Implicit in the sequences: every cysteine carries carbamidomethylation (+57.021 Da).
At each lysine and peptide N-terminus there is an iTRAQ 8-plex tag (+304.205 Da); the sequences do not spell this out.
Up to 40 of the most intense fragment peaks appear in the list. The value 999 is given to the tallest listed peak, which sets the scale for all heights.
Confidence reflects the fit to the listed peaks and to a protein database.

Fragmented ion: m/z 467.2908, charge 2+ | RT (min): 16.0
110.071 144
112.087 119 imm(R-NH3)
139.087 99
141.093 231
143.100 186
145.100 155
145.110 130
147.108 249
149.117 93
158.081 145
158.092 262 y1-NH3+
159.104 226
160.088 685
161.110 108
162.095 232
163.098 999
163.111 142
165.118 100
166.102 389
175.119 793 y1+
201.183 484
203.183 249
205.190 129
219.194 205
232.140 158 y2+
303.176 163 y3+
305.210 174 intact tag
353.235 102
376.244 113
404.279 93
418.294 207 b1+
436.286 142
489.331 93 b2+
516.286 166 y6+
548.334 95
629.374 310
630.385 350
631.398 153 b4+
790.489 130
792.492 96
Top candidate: IAAAAGR (confidence 95%)
Mods: only the fixed ones
Theoretical neutral mass: 932.5710 Da
Error: -4.2 ppm
Explained intensity: 25%
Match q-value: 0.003
Measured neutral mass: 932.567 Da
Order taken from the database: none

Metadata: The biological source of the sample is Microcystis aeruginosa. The proteins were cleaved with trypsin. Acquired on Q Exactive HF with HCD.